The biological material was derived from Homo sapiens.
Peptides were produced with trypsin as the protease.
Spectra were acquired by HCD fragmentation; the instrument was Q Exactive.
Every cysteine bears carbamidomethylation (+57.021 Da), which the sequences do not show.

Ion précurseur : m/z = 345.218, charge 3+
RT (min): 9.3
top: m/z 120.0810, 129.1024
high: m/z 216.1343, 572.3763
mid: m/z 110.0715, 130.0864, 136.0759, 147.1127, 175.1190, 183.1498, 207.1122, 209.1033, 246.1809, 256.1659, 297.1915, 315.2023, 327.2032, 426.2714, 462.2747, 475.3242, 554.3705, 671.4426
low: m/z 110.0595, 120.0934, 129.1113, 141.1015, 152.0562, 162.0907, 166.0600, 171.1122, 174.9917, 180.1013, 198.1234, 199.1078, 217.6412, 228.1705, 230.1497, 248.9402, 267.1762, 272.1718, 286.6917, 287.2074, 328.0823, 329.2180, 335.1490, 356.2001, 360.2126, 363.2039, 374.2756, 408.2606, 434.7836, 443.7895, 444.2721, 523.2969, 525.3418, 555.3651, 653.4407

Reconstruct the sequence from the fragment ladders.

The precursor appears at m/z 345.218 with charge 3+; its neutral mass is 1032.632 Da.

y-ion ladder, read starting at the C-terminus, from H2O plus a proton (19.018):
y1 147.1127: +128.0949 = K
y2 246.1809: +99.0682 = V
y3 374.2756: +128.0947 = K
y4 475.3242: +101.0486 = T
y5 572.3763: +97.0521 = P
y6 671.4426: +99.0663 = V
From the last y ion to the whole peptide (MH+): 362.20 = a gap (residues unknown)

The b series is read from the N-terminus and starts from a proton (1.007):
b ion 363.2039: +362.1966 = a gap (residues unknown)
b ion 462.2747: +99.0708 = V

That gives [362.1966]VPTKVK; these steps do not settle the rest.

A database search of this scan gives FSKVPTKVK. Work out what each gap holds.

FSK weighs 362.195, for the gap of 362.1966.
Calculated mass 1032.633 Da; observed 1032.632 Da.

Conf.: 99%
Fragment annotation: 120.0810 = imm(F) | 129.1024 = y1-H2O | 572.3763 = y5 | 216.1343 = SK internal | 315.2023 = SKV internal | 147.1127 = y1 | 671.4426 = y6 | 426.2714 = KVPT internal | 207.1122 = a2 | 130.0864 = y1-NH3 | 297.1915 = SKV-H2O internal | 327.2032 = PTK internal | 475.3242 = y4 | 246.1809 = y2 | 554.3705 = y5-H2O | 462.2747 = b4 | 199.1078 = PT internal | 286.6917 = y5^2 | 230.1497 = TK internal | 171.1122 = PT-CO internal | 443.7895 = y8^2 | 198.1234 = SK-H2O internal | 374.2756 = y3 | 228.1705 = y2-H2O | 363.2039 = b3 | 329.2180 = TKV internal | 444.2721 = b8^2 | 653.4407 = y6-H2O | 434.7836 = y8-H2O^2